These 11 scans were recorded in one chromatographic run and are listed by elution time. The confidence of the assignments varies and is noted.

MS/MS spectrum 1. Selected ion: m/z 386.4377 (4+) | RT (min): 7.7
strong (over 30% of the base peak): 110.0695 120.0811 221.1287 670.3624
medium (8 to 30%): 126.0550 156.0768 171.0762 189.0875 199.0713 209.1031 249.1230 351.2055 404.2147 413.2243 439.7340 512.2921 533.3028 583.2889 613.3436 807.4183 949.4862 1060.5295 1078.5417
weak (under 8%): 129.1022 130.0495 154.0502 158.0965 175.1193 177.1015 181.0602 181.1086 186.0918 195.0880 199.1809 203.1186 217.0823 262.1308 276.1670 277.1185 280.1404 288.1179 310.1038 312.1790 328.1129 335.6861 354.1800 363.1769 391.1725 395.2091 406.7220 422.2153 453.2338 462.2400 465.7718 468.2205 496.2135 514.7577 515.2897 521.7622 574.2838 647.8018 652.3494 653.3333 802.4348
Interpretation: TFESEAAHGTVTRH
Estimated probability: 99%
Modifications: none | Backbone bonds with an ion: 12 of 13 | Specificity: one end was not made by the enzyme
Fragment ions:
imm(H) 110.0695
imm(F) 120.0811
y1 156.0768
internal-AH-CO 181.1086
internal-ES-CO 189.0875
internal-HG 195.0880
internal-ES-H2O 199.0713
internal-AH 209.1031
internal-ES 217.0823
a2 221.1287
b2 249.1230
internal-FE 277.1185
internal-AAH 280.1404
internal-SEA 288.1179
y2 312.1790
y6 2+ 335.6861
y3-H2O 395.2091
y7 2+ 404.2147
y3 413.2243
y8 2+ 439.7340
y4 512.2921
y11-H2O 2+ 574.2838
y11 2+ 583.2889
y5 613.3436
y12 2+ 647.8018
y6-H2O 652.3494
y6-NH3 653.3333
y6 670.3624
y7 807.4183
y9 949.4862
y10-H2O 1060.5295
y10 1078.5417

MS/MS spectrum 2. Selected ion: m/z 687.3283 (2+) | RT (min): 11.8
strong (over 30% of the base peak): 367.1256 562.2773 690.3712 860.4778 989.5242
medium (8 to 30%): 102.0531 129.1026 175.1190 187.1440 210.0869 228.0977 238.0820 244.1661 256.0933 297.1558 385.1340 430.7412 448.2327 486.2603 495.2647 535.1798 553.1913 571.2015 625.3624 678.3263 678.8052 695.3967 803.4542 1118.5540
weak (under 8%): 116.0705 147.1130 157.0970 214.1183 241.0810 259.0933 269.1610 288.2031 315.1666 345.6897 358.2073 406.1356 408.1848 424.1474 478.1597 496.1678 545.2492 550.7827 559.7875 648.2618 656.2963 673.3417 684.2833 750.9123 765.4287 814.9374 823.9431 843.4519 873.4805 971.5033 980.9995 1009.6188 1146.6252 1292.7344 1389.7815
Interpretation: N(-17.03)GTEEGLKNC(+57.02)IR
Estimated probability: 70%
Lower-ranked matches: something unlisted (30%)
Fragment ions:
y1 175.1190
a3 228.0977
b3-H2O 238.0820
internal-EE-H2O 241.0810
b3 256.0933
internal-EE 259.0933
y2 288.2031
b4-H2O 367.1256
b4 385.1340
y7 2+ 430.7412
y3 448.2327
y8-H2O 2+ 486.2603
y8 2+ 495.2647
b5-H2O 496.1678
y4-NH3 545.2492
y9-H2O 2+ 550.7827
b6-H2O 553.1913
y9 2+ 559.7875
y4 562.2773
b6 571.2015
y5-NH3 673.3417
p-H2O 2+ 678.3263
p-NH3 2+ 678.8052
b7 684.2833
y5 690.3712
y6 803.4542
y7-NH3 843.4519
y7 860.4778
y8-H2O 971.5033
y8 989.5242
y9 1118.5540

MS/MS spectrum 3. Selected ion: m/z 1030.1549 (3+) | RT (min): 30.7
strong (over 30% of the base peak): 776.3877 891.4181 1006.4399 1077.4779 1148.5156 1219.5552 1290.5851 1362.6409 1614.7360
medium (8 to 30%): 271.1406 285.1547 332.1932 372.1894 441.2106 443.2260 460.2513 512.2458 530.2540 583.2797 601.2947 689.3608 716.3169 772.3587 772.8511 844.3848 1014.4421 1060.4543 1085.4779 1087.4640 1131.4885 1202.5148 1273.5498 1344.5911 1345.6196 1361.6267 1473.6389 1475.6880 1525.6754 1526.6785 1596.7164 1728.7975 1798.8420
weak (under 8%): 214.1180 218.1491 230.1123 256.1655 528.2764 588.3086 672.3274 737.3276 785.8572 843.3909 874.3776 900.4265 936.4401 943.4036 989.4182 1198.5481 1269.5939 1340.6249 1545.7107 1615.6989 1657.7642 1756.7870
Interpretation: AAQTSAADQDQKEQAAIAAAAADN(+0.98)STQQNAK
Estimated probability: 99%
Modifications: deamidation on N24 | Backbone bonds with an ion: 23 of 30
Fragment ions:
internal-AAA 214.1180
y2 218.1491
internal-QT 230.1123
internal-AAI 256.1655
b3 271.1406
internal-AAAA 285.1547
y3 332.1932
b4 372.1894
b5-H2O 441.2106
y4-NH3 443.2260
y4 460.2513
b6-H2O 512.2458
b6 530.2540
b7-H2O 583.2797
y5 588.3086
b7 601.2947
y6-NH3 672.3274
y6 689.3608
b8 716.3169
b15 2+ 772.3587
y7 776.3877
b9 844.3848
y8-NH3 874.3776
y8 891.4181
y9-NH3 989.4182
y9 1006.4399
y10-NH3 1060.4543
y10 1077.4779
b11 1087.4640
y11-NH3 1131.4885
y11 1148.5156
b12-NH3 1198.5481
y12-NH3 1202.5148
y12 1219.5552
y13-NH3 1273.5498
y13 1290.5851
b13 1344.5911
y14 1361.6267
b15-H2O 1525.6754
b15-NH3 1526.6785
b16-H2O 1596.7164
b16 1614.7360
b18 1798.8420

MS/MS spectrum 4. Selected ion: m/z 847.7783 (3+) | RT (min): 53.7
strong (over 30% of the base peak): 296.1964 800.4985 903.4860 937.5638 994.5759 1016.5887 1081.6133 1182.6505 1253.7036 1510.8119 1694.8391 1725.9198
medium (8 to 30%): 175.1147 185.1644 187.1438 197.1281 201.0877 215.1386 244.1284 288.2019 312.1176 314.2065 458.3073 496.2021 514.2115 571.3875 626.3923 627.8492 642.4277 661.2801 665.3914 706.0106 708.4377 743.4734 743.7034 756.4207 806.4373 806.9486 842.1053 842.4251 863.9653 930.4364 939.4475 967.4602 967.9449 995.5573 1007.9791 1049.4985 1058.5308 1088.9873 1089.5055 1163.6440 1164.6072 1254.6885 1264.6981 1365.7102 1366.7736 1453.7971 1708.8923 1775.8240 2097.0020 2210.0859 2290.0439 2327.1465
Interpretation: ITVITHC(+47.98)NTGSLATSGHGTALGIIR
Estimated probability: 90%
Modifications: trioxidation on C7 | Backbone bonds with an ion: 19 of 24
Fragment ions:
a2 187.1438
b2-H2O 197.1281
b2 215.1386
y2 288.2019
b3-H2O 296.1964
b3 314.2065
y4 458.3073
y5 571.3875
y6 642.4277
b6 665.3914
y7 743.4734
y8 800.4985
y17 2+ 806.4373
p-NH3 3+ 842.1053
b8 930.4364
y9 937.5638
y10 994.5759
y21-NH3 2+ 1049.4985
y11 1081.6133
y12 1182.6505
y13 1253.7036
y14 1366.7736
y15 1453.7971
y16 1510.8119
y18-NH3 1708.8923
y18 1725.9198
y21-H2O 2097.0020
y22-H2O 2210.0859
y23 2327.1465

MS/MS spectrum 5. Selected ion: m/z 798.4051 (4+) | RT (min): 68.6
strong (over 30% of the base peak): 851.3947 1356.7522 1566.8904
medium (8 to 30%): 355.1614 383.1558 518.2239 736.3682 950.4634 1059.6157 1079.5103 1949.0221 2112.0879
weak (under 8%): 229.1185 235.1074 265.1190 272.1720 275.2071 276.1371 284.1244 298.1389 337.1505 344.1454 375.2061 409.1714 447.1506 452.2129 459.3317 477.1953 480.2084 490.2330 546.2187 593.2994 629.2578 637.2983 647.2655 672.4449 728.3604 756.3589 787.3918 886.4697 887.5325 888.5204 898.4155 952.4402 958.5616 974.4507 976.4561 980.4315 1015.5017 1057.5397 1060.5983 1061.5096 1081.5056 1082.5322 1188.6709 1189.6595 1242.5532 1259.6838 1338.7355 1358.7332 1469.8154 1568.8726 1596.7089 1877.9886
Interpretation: M(+15.99)KVDFVDVEYAD(-18.01)DVPLPAETASQNVALKK
Estimated probability: 45%
Lower-ranked matches: M(+15.99)KVDFVDVEYADD(-18.01)VPLPAETASQNVALKK (45%)
Localization is not certain.
Fragment ions, taking the likeliest candidate:
internal-VE 229.1185
internal-YA 235.1074
y2 275.2071
b2 276.1371
internal-PAE 298.1389
internal-DVE 344.1454
b3 375.2061
internal-AD(-18.01)DV 383.1558
internal-D(-18.01)DVP 409.1714
internal-YAD(-18.01)D 447.1506
y4 459.3317
internal-DFVD 477.1953
b4 490.2330
b5 637.2983
y6 672.4449
b6 736.3682
b7-CH4SO 787.3918
b7 851.3947
b8-CH4SO 886.4697
y8 887.5325
b8 950.4634
y9 958.5616
b28 3+ 1015.5017
y10 1059.6157
b9-H2O 1061.5096
b9 1079.5103
y11 1188.6709
b10 1242.5532
y12 1259.6838
y13-H2O 1338.7355
y13 1356.7522
y14 1469.8154
y15 1566.8904
y18 1877.9886
y19 1949.0221
y20 2112.0879

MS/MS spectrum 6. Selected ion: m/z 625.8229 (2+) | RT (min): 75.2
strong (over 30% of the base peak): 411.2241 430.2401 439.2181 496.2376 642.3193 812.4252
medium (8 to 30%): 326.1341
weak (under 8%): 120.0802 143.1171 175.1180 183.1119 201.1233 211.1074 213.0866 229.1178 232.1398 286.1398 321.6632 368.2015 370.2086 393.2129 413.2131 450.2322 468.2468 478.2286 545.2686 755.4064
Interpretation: (-18.01)-EVDIGIPDPTGR
Estimated probability: 75%
Lower-ranked matches: something unlisted (25%)
Fragment ions:
y1 175.1180
a2 183.1119
internal-DI-CO 201.1233
b2 211.1074
internal-PD 213.0866
internal-DI 229.1178
y2 232.1398
internal-DIG 286.1398
y6 2+ 321.6632
b3 326.1341
a4 411.2241
y4-NH3 413.2131
y4 430.2401
b4 439.2181
a5 468.2468
b5-H2O 478.2286
b5 496.2376
y5 545.2686
y6 642.3193
y7 755.4064
y8 812.4252

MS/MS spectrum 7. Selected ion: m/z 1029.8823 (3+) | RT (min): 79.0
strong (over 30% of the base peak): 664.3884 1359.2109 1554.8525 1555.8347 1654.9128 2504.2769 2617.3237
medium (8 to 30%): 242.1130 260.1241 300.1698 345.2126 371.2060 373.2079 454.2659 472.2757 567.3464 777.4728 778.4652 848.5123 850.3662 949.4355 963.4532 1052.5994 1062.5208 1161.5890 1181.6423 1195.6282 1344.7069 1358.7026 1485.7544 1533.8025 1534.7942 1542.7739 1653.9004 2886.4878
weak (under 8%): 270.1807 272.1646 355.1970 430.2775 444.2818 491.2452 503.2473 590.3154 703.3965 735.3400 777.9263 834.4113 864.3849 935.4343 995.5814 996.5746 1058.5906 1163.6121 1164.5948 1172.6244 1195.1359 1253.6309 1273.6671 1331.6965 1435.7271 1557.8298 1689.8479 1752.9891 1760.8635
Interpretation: TTGIVLD(-18.01)SGDGVTHVVPIYEGFALPHAIAR
Estimated probability: 35%
Lower-ranked matches: TTGIVLDSGD(-18.01)GVTHVVPIYEGFALPHAIAR (35%); TTGIVLDS(-18.01)GDGVTHVVPIYEGFALPHAIAR (5%); TTGIVLDSGDGVT(-18.01)HVVPIYEGFALPHAIAR (5%)
Localization is not certain.
Fragment ions, taking the likeliest candidate:
b3-H2O 242.1130
b3 260.1241
internal-GIV 270.1807
a4 345.2126
b4-H2O 355.1970
b4 373.2079
y4 430.2775
a5 444.2818
b5-H2O 454.2659
b5 472.2757
internal-PIYE 503.2473
y6 664.3884
y7 777.4728
y14 2+ 777.9263
y8 848.5123
y9 995.5814
y10 1052.5994
y11 1181.6423
y12 1344.7069
b16 1533.8025
y14 1554.8525
y15 1653.9004
y16 1752.9891

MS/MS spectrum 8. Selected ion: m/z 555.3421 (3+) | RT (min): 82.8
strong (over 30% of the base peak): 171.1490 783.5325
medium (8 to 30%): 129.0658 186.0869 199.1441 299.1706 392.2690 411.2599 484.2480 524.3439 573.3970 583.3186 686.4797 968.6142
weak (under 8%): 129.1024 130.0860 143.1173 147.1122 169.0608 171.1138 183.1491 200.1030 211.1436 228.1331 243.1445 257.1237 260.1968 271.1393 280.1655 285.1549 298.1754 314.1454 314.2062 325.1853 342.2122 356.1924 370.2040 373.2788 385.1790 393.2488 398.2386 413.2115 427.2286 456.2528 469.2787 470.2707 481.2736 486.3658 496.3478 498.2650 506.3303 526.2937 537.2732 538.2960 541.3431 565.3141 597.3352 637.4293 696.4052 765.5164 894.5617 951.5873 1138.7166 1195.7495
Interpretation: VVAGAAGGIGQPLSLLLK
Estimated probability: 99%
Modifications: none | Backbone bonds with an ion: 13 of 17 | Specificity: one end was not made by the enzyme
Fragment ions:
internal-AG 129.0658
y1-H2O 129.1024
y1-NH3 130.0860
internal-VA-CO 143.1173
y1 147.1122
internal-VA 171.1138
a2 171.1490
internal-PL-CO 183.1491
internal-GQ 186.0869
b2 199.1441
internal-AGA 200.1030
internal-PL 211.1436
internal-VAG 228.1331
internal-GAAG 257.1237
y2 260.1968
internal-AGAA 271.1393
internal-PLS-H2O 280.1655
internal-GGIG 285.1549
internal-PLS 298.1754
internal-IGQ 299.1706
internal-LSL 314.2062
internal-GIGQ 356.1924
y3 373.2788
y7 2+ 392.2690
b5 398.2386
internal-PLSL 411.2599
b6 469.2787
y4 486.3658
internal-PLSLL 524.3439
b7 526.2937
b8-H2O 565.3141
y5 573.3970
b8 583.3186
internal-PLSLLL 637.4293
y6 686.4797
b9 696.4052
y7-H2O 765.5164
y7 783.5325
y8-NH3 894.5617
y9-NH3 951.5873
y9 968.6142
y11 1138.7166
y12 1195.7495

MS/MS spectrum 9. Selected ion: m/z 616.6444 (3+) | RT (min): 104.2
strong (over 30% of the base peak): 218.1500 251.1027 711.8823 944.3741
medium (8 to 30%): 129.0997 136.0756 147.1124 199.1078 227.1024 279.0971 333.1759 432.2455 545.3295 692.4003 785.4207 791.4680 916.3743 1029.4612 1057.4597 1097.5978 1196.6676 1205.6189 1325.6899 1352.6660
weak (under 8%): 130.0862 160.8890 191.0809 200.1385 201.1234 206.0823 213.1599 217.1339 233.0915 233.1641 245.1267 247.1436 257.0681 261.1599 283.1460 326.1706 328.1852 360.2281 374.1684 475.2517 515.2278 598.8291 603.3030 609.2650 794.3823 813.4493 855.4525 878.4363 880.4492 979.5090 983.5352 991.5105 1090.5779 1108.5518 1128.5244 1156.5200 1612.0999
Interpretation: none found

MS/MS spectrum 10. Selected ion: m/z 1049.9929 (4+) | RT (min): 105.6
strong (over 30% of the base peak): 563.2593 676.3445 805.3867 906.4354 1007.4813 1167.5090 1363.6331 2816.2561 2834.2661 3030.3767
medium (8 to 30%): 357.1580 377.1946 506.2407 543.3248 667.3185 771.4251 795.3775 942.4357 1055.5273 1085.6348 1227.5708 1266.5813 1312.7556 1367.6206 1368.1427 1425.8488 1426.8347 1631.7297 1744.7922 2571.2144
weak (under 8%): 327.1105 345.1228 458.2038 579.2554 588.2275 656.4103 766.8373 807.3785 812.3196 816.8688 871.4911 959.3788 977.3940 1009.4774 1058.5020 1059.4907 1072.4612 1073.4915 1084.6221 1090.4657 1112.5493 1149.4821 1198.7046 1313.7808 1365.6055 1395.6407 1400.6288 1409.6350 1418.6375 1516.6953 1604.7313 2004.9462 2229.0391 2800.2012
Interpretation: GPIDFHQFIGDSW(+31.99)VILFSHPEDYTPVC(+57.02)TTELGEMAR
Estimated probability: 85%
Lower-ranked matches: something unlisted (15%)
Modifications: dioxidation on W13 and carbamidomethylation on C27 | Backbone bonds with an ion: 20 of 35
Fragment ions:
internal-PVC(+57.02) 357.1580
y3 377.1946
internal-TPVC(+57.02) 458.2038
y4 506.2407
y5 563.2593
b6 667.3185
y6 676.3445
b13 2+ 766.8373
b7 795.3775
y7 805.3867
b14-H2O 2+ 807.3785
y8 906.4354
b8 942.4357
y9 1007.4813
b9 1055.5273
b10 1112.5493
y10-H2O 1149.4821
y10 1167.5090
b11 1227.5708
y11 1266.5813
y12 1363.6331
b14 1631.7297
b17 2004.9462
b19 2229.0391
b24-H2O 2816.2561
b24 2834.2661
b26 3030.3767

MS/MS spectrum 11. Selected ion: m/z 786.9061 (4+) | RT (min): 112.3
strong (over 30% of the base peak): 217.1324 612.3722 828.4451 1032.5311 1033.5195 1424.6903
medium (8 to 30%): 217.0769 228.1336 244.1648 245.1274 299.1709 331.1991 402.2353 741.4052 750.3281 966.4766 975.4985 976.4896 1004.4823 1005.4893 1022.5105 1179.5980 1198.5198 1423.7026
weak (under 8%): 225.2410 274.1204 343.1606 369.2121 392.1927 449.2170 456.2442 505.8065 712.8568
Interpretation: TDIEQYKN(+0.98)GFINLALPFFGFSEPIASPK
Estimated probability: 65%
Lower-ranked matches: TDIEQYKNGFIN(+0.98)LALPFFGFSEPIASPK (15%); TDIEQYKNGFINLALPFFGFSEPIASPK as its M+1 isotope (10%)
The 1 Da shift has two readings: isotope or deamidation.
Fragment ions, taking the likeliest candidate:
internal-PF-CO 217.1324
internal-IN 228.1336
y2 244.1648
internal-PF 245.1274
internal-NLA 299.1709
y3 331.1991
internal-PIAS 369.2121
internal-PFF 392.1927
y4 402.2353
internal-PFFG 449.2170
y6 612.3722
y7 741.4052
b6 750.3281
y8 828.4451
y9 975.4985
y10 1032.5311
y11 1179.5980
y13 1423.7026
b12 1424.6903

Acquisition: The sample is from Sordaria macrospora. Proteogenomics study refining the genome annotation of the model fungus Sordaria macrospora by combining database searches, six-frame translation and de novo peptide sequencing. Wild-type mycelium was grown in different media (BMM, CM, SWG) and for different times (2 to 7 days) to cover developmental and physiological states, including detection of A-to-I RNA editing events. The sample: strain: R19027 (wild type); genotype: wild type; genome: PRJNA391581; material: mycelium; time: 7 days; medium: BMM liquid medium; method: trypsin digestion, pH 8. Peptides were generated by digestion with trypsin.